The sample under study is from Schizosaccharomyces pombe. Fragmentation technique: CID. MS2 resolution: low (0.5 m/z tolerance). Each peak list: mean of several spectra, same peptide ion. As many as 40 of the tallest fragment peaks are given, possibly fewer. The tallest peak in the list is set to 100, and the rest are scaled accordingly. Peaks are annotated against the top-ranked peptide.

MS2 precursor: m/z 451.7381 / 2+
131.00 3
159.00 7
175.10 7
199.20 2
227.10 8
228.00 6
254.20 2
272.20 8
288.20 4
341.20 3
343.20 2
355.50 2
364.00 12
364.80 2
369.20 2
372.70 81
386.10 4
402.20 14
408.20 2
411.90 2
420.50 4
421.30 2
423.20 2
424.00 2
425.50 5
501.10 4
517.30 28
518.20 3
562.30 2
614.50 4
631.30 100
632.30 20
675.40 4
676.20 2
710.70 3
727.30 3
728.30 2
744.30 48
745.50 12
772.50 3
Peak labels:
| m/z | ion |
|---|---|
| 175.10 | y1 +R |
| 288.20 | y2 +L |
| 402.20 | y3 +N |
| 517.30 | y4 +D |
| 631.30 | y5 +N |
| 744.30 | y6 +I |
| 372.70 | y6²⁺ |
| 408.20 | y7²⁺ +A |
| 159.00 | b2 +SA |
| 272.20 | b3 +I |
| 386.10 | b4 +N |
| 501.10 | b5 +D |
| 727.30 | y6-NH3 |
| 364.00 | y6-H2O²⁺ |
| 254.20 | b3-H2O |
| 369.20 | b4-NH3 |
| 131.00 | a2 |
| 518.20 | y4 13C |
| 632.30 | y5 13C |
Sequence: SAINDNLR
Certainty: 0.99
Other contenders: none
Mods: none | Formula: C36H63N13O14 | Monoisotopic mass: 901.4617 Da | Source protein: Aminopeptidase 1 (ape1, Q9USX1) | Residues: 704-711 | Species: Schizosaccharomyces pombe | Order not fixed by the main ion series: none